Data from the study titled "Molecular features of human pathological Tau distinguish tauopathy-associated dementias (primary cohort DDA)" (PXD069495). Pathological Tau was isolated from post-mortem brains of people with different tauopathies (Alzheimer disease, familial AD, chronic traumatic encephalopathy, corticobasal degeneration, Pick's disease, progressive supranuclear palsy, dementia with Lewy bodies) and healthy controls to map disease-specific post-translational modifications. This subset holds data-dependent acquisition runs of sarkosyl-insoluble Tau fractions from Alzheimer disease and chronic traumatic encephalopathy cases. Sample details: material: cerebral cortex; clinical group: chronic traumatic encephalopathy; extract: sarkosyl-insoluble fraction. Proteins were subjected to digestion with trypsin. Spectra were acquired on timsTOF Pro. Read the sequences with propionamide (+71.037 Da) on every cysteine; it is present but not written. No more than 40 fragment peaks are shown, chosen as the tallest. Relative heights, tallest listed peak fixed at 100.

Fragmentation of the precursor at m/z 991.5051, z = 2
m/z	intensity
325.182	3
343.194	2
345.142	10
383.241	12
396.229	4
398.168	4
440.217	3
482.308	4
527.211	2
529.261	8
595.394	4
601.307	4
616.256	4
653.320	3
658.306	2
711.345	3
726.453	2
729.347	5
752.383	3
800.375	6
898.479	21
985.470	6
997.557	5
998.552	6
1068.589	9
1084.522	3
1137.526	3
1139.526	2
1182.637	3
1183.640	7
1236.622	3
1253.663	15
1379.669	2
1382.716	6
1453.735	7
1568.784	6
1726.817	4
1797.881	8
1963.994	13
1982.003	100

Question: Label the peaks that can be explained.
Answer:
- precursor, 1982.00
- y7, 898.48
- y11, 1253.66
- y3, 383.24
- ASAD internal, 345.14
- y9, 1068.59
- b6, 529.26
- y17, 1797.88
- y13, 1453.74
- b11, 985.47
- b9, 800.38
- y12, 1382.72
- y14, 1568.78
- y8, 997.56
- b8, 729.35
- y16, 1726.82
- b5-H2O, 396.23
- y4, 482.31
- y5, 595.39
- b12, 1084.52
- b4-H2O, 325.18
- y11-NH3, 1236.62
- y10, 1182.64
- b4, 343.19

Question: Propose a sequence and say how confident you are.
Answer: ALASADAEANAVCEIVHVK
P(correct): 99%